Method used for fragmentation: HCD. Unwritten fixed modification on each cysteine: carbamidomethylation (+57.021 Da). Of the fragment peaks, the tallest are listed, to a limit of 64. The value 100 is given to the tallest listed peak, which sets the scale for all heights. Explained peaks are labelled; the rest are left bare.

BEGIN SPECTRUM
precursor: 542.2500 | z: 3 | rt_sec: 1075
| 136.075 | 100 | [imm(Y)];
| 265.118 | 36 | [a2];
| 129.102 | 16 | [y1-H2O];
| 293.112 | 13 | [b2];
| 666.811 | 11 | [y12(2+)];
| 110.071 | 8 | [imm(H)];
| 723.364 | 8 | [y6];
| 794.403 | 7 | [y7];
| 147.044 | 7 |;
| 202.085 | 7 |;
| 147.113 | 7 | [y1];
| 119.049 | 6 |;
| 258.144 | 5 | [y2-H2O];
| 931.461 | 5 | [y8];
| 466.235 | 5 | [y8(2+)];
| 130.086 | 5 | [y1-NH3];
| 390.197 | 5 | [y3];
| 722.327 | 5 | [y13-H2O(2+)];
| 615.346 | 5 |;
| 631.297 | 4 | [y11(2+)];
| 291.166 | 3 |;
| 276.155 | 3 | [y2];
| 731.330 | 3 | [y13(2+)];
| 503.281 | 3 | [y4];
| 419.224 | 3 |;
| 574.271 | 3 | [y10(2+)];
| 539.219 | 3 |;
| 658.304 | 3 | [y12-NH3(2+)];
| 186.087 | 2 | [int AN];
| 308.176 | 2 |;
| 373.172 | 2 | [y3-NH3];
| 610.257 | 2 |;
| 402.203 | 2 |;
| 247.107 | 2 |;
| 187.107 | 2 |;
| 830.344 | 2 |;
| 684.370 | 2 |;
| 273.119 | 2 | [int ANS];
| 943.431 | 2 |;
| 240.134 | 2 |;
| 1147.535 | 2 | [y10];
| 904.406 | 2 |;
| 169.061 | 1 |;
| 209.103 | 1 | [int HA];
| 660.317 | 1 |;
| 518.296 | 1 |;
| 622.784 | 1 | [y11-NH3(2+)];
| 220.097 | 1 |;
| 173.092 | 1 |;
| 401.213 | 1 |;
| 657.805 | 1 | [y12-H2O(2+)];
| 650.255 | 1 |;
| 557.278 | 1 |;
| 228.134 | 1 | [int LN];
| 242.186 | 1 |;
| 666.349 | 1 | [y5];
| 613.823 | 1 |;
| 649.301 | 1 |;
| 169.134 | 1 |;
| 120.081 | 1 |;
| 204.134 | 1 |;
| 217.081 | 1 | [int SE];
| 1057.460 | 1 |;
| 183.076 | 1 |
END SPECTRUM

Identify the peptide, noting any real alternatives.
YEANSEHAGYLNEK 90%

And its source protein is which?
SPARC-like protein 1 (SPARCL1, Q14515), residues 539 to 552.